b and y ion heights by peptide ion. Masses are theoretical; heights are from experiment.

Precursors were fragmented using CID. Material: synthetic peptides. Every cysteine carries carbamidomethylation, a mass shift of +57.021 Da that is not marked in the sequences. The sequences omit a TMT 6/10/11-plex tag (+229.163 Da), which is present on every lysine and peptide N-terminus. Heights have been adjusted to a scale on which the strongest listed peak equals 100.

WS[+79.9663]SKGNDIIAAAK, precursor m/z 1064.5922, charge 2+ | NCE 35
376.28	34 (y1)
416.25	9 (b1)
447.31	30 (y2)
518.35	24 (y3)
583.25	2 (b2)
589.39	39 (y4)
599.80	5 (b6++)
657.32	5 (b7++)
702.47	21 (y5)
713.86	3 (b8++)
729.96	3 (y10++)
770.40	4 (b9++)
773.47	21 (y11++)
805.92	7 (b10++)
815.56	100 (y6)
841.44	3 (b11++)
856.97	9 (y12++)
876.96	25 (b12++)
930.58	18 (y7)
1027.54	13 (b4)
1044.63	6 (y8)
1084.56	3 (b5)
1101.65	30 (y9)
1198.60	8 (b6)
1313.63	37 (b7)
1426.71	9 (b8)
1458.90	10 (y10)
1539.80	12 (b9)
1545.94	34 (y11)
1610.83	10 (b10)
1681.87	8 (b11)
1712.93	3 (y12)
1752.91	9 (b12)

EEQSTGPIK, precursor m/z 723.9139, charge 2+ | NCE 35
322.22	8 (y4++)
359.21	38 (b1)
372.74	8 (y5++)
376.28	69 (y1)
416.26	3 (y6++)
480.29	8 (y7++)
488.26	62 (b2)
489.36	17 (y2)
586.41	38 (y3)
616.31	52 (b3)
643.43	100 (y4)
703.35	47 (b4)
744.48	31 (y5)
804.39	31 (b5)
831.51	42 (y6)
861.42	29 (b6)
958.47	7 (b7)
959.57	34 (y7)
1071.55	48 (b8)
1088.61	25 (y8)

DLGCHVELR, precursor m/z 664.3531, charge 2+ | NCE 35
288.20	66 (y2)
345.20	46 (b1)
406.70	20 (b5++)
407.21	1 (y6++)
417.25	6 (y3)
456.23	12 (b6++)
458.28	12 (b2)
492.26	3 (y8++)
515.30	8 (b3)
516.31	9 (y4)
520.76	41 (b7++)
577.30	23 (b8++)
653.37	11 (y5)
675.33	17 (b4)
812.39	22 (b5)
813.40	8 (y6)
870.43	29 (y7)
911.46	19 (b6)
983.51	51 (y8)
1040.50	100 (b7)
1153.59	22 (b8)

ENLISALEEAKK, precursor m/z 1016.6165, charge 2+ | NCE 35
359.21	10 (b1)
376.28	18 (y1)
473.26	24 (b2)
586.34	56 (b3)
588.37	3 (y6++)
623.89	2 (y7++)
667.41	13 (y8++)
699.42	49 (b4)
723.95	4 (y9++)
733.53	26 (y2)
780.49	7 (y10++)
786.46	26 (b5)
804.57	43 (y3)
828.98	20 (b11++)
837.51	24 (y11++)
857.49	31 (b6)
933.61	41 (y4)
970.58	34 (b7)
1062.66	38 (y5)
1099.62	47 (b8)
1175.74	42 (y6)
1228.66	38 (b9)
1246.78	37 (y7)
1299.70	17 (b10)
1333.81	100 (y8)
1446.89	33 (y9)
1559.98	9 (y10)
1656.96	17 (b11)
1674.02	15 (y11)

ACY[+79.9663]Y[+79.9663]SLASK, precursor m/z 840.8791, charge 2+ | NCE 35
301.21	27 (b1)
376.28	56 (y1)
461.24	19 (b2)
463.31	100 (y2)
534.34	74 (y3)
647.43	23 (y4)
690.78	8 (y8++)
704.27	11 (b3)
734.46	30 (y5)
947.30	15 (b4)
977.49	10 (y6)
1034.33	10 (b5)
1147.41	32 (b6)
1218.45	76 (b7)
1220.52	42 (y7)
1305.48	14 (b8)
1380.55	8 (y8)

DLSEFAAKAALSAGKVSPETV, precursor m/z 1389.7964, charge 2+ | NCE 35
445.23	2 (y4)
458.28	1 (b2)
545.31	4 (b3)
674.36	11 (b4)
731.92	1 (b10++)
788.46	1 (b11++)
821.42	15 (b5)
892.46	17 (b6)
896.01	1 (b14++)
908.55	4 (y14++)
944.07	11 (y15++)
963.50	8 (b7)
979.59	5 (y16++)
988.59	5 (y7)
1045.61	24 (y8)
1053.12	10 (y17++)
1074.64	100 (b15++)
1116.65	17 (y9)
1117.64	7 (y18++)
1124.17	87 (b16++)
1161.16	4 (y19++)
1167.69	90 (b17++)
1203.68	38 (y10)
1217.70	54 (y20++)
1280.73	46 (b19++)
1316.76	20 (y11)
1320.76	39 (b8)
1331.26	15 (b20++)
1391.79	7 (b9)
1458.84	26 (y13)
1462.83	34 (b10)
1575.91	33 (b11)
1662.95	11 (b12)
1733.98	12 (b13)
1791.01	5 (b14)
1816.09	7 (y14)
1887.13	10 (y15)
1958.17	4 (y16)

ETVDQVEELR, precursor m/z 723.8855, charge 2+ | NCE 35
288.20	22 (y2)
359.21	11 (b1)
417.25	11 (y3)
460.26	8 (b2)
546.29	3 (y4)
559.33	9 (b3)
645.36	7 (y5)
674.36	100 (b4)
773.42	53 (y6)
802.41	16 (b5)
888.44	10 (y7)
901.48	17 (b6)
987.51	7 (y8)
1030.53	23 (b7)
1088.56	19 (y9)
1159.57	36 (b8)
1272.65	10 (b9)

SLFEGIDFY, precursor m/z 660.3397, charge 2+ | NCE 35
329.15	15 (y2)
430.29	6 (b2)
444.18	30 (y3)
577.35	23 (b3)
614.28	9 (y5)
706.40	17 (b4)
743.32	15 (y6)
763.42	13 (b5)
876.50	83 (b6)
890.39	2 (y7)
991.53	100 (b7)
1138.60	15 (b8)

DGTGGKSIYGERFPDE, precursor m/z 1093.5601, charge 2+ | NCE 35
345.20	3 (b1)
503.27	8 (b3)
663.31	4 (y5)
762.41	2 (b11++)
813.92	1 (y12++)
840.46	8 (b12++)
842.43	11 (y13++)
849.37	5 (y7)
892.95	1 (y14++)
913.99	4 (b13++)
921.47	52 (y15++)
962.52	2 (b14++)
974.57	4 (b6)
1012.44	5 (y8)
1020.03	100 (b15++)
1061.60	17 (b7)
1174.68	2 (b8)
1212.55	2 (y10)
1337.75	2 (b9)
1394.77	1 (b10)
1523.81	3 (b11)
1683.85	11 (y13)
1841.92	4 (y15)

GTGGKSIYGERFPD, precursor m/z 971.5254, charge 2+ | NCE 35
530.33	3 (b7++)
534.27	18 (y4)
611.86	6 (b8++)
640.37	9 (b9++)
704.90	18 (b10++)
720.33	18 (y6)
720.89	9 (y10++)
749.40	6 (y11++)
777.91	9 (y12++)
782.95	100 (b11++)
828.43	9 (y13++)
856.48	52 (b12++)
859.54	15 (b5)
883.39	33 (y7)
905.01	36 (b13++)
946.57	9 (b6)
996.48	6 (y8)
1059.66	15 (b7)
1083.51	15 (y9)
1222.72	15 (b8)
1279.74	6 (b9)
1408.78	24 (b10)
1554.81	3 (y12)
1655.86	3 (y13)

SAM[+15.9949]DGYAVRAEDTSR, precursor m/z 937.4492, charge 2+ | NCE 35
363.20	40 (y3)
388.24	1 (b2)
478.23	10 (y4)
535.27	3 (b3)
612.80	17 (y11++)
634.32	2 (b10++)
650.30	68 (b4)
670.32	2 (y12++)
678.31	3 (y6)
698.84	4 (b11++)
743.83	1 (y13++)
756.35	4 (b12++)
779.35	2 (y14++)
806.88	4 (b13++)
834.41	6 (y7)
850.39	10 (b14++)
870.39	12 (b6)
1004.51	1 (y9)
1040.49	1 (b8)
1167.58	2 (y10)
1196.59	2 (b9)
1224.60	100 (y11)
1339.62	2 (y12)
1396.67	6 (b11)
1511.70	36 (b12)
1699.78	2 (b14)

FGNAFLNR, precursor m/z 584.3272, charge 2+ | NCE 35
175.12	16 (y1)
289.16	5 (y2)
367.70	2 (y6++)
377.24	30 (b1)
402.25	8 (y3)
434.26	9 (b2)
548.30	26 (b3)
549.31	31 (y4)
619.34	57 (b4)
620.35	39 (y5)
734.39	11 (y6)
766.41	100 (b5)
791.42	64 (y7)
879.49	67 (b6)
993.54	68 (b7)

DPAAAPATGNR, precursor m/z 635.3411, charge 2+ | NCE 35
345.20	73 (b1)
346.18	6 (y3)
442.25	1 (b2)
447.23	1 (y4)
463.25	1 (y10++)
513.29	5 (b3)
584.32	13 (b4)
615.32	13 (y6)
655.36	21 (b5)
686.36	7 (y7)
757.40	6 (y8)
823.45	5 (b7)
828.43	2 (y9)
924.50	3 (b8)
925.48	100 (y10)
981.52	1 (b9)
1095.56	4 (b10)

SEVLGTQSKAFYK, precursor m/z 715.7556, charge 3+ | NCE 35
317.20	9 (b1)
343.71	6 (y3++)
376.28	32 (y1)
446.24	32 (b2)
539.34	29 (y2)
545.31	26 (b3)
557.85	18 (y5++)
601.37	35 (y6++)
658.40	29 (b4)
665.40	26 (y7++)
686.41	65 (y3)
694.91	100 (b9++)
730.43	35 (b10++)
744.43	62 (y9++)
757.44	41 (y4)
800.98	41 (y10++)
803.96	32 (b11++)
816.47	9 (b6)
850.51	44 (y11++)
885.50	15 (b12++)
915.03	26 (y12++)
944.53	9 (b7)
1031.56	12 (b8)
1114.70	3 (y5)
1201.73	3 (y6)